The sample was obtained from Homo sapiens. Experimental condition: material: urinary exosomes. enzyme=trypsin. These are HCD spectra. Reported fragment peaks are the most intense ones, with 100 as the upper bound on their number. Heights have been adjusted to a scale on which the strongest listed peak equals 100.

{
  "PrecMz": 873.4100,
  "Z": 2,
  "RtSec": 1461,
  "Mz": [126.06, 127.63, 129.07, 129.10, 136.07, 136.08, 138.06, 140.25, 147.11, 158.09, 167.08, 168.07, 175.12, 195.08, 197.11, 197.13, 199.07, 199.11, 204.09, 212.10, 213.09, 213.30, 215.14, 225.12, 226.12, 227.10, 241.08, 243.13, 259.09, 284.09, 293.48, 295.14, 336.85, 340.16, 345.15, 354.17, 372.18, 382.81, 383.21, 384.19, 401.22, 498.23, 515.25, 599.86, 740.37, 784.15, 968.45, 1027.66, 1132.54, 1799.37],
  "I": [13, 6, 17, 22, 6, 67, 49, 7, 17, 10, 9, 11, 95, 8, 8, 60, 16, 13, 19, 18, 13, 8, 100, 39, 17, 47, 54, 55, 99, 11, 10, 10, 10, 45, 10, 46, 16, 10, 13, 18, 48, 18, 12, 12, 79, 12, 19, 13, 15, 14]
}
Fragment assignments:
m/z 175.12: y1
m/z 401.22: y3
m/z 515.25: y4
m/z 740.37: y6
m/z 968.45: y8
m/z 243.13: b2
m/z 372.18: b3
m/z 158.09: y1-NH3
m/z 383.21: y3-H2O
m/z 384.19: y3-NH3
m/z 498.23: y4-NH3
m/z 225.12: b2-H2O
m/z 354.17: b3-H2O
m/z 215.14: a2
m/z 199.11: int(PE-CO)
m/z 212.10: int(NP)
m/z 226.12: int(PQ)
m/z 227.10: int(PE)
m/z 241.08: int(EE-H2O)
m/z 259.09: int(EE)
m/z 340.16: int(NPQ)
m/z 136.08: imm. Y
Candidate sequences:
- EIEELYNNPQNPER via the M+1 peak [strong, 90%]
Chemical formula: C74H113N21O28
Intensity explained: 69%
Protein match: Maltase-glucoamylase (MGAM, O43451)
Protein's organism: Homo sapiens
Observed mass: 1744.805 Da (M+1 peak)